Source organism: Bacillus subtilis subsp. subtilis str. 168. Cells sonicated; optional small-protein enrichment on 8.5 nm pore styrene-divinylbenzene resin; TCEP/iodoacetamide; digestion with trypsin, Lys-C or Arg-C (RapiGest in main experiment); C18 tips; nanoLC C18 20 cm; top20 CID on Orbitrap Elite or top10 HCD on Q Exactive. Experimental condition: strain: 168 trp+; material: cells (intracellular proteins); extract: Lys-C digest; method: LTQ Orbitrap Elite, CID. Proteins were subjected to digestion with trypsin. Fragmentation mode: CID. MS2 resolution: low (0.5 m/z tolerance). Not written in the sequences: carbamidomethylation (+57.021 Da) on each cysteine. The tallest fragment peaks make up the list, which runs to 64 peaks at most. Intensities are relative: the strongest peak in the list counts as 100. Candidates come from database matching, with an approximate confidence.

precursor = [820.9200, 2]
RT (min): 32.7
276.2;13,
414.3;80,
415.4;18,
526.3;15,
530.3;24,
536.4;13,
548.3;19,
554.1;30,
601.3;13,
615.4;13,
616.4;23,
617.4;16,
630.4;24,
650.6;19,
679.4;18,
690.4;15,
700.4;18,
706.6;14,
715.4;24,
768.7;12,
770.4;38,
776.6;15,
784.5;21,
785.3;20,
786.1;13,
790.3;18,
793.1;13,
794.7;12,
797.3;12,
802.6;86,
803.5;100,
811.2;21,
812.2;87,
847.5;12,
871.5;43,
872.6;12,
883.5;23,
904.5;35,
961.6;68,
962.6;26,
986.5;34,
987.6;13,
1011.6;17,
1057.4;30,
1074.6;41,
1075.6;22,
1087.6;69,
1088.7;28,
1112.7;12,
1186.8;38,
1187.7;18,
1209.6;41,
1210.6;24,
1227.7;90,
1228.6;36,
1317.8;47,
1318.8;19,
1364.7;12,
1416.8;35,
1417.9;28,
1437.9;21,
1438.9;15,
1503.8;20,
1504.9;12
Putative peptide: no reliable match